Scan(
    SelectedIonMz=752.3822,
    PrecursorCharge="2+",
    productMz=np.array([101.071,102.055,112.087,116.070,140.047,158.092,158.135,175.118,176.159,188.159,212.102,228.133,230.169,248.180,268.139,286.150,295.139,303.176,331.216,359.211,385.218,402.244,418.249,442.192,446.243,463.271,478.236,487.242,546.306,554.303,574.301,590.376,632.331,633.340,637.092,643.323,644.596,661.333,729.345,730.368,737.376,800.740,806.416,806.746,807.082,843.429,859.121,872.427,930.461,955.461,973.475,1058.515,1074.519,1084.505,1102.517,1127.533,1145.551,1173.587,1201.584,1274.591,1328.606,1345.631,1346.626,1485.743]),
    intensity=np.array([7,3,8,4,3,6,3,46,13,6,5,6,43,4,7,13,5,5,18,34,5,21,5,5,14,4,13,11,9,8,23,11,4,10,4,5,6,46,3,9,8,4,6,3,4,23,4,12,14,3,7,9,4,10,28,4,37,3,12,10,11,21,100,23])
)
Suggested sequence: [TMT6plex]-ESQSPNTEVQR
Confidence in the match: very high, 99%
Next best: none close
Modifications: a TMT 6/10/11-plex tag on the N-terminus
Calculated monoisotopic mass: 1502.7528 Da
Error: -2.0 ppm
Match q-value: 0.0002
Organism: Nematostella vectensis
Peak identities: 175.118 y1, 303.176 y2, 402.244 y3, 632.331 y5, 843.429 y7, 930.461 y8, 1058.515 y9, 1145.551 y10, 359.211 b1, 446.243 b2, 574.301 b3, 661.333 b4, 872.427 b6, 973.475 b7, 1102.517 b8, 1201.584 b9, 158.092 y1-NH3, 286.150 y2-NH3, 385.218 y3-NH3, 729.345 y6-NH3, 1127.533 y10-H2O, 643.323 b4-H2O, 955.461 b7-H2O, 1084.505 b8-H2O, 331.216 a1, 418.249 a2, 546.306 a3, 633.340 a4, 1074.519 a8, 1173.587 a9, 212.102 int. PN, 228.133 int. VQ, 442.192 int. PNTE, 101.071 imm Q, 102.055 imm E, 112.087 imm R-NH3, 230.169 cleaved tag

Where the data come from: Sample organism: Nematostella vectensis. Sample details: material: decellularized mesoglea (extracellular matrix). Protein digestion was performed with trypsin. Run on Q Exactive.